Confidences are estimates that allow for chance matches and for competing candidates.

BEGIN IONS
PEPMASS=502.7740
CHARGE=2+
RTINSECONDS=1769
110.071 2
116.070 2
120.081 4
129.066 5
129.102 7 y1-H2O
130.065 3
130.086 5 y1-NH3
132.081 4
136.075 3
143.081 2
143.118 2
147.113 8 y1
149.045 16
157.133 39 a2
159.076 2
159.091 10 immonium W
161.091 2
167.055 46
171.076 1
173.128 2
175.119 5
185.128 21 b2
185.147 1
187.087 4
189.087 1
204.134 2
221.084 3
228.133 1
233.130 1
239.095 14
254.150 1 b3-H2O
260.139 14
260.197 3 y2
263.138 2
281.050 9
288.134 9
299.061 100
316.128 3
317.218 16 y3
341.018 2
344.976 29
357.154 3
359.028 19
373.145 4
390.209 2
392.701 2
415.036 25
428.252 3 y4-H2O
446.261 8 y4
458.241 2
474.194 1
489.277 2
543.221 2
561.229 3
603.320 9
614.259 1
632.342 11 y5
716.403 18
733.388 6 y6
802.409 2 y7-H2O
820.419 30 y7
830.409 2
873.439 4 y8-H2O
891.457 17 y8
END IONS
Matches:
- LASTWEGIK | 0.98
PTMs: none
Formula: C46H73N11O14
Monoisotopic mass: 1003.5338 Da
Residues whose order the peaks leave open: none

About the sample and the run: Proteins were proteolysed with trypsin. Acquisition details: instrument Q Exactive, fragmentation HCD.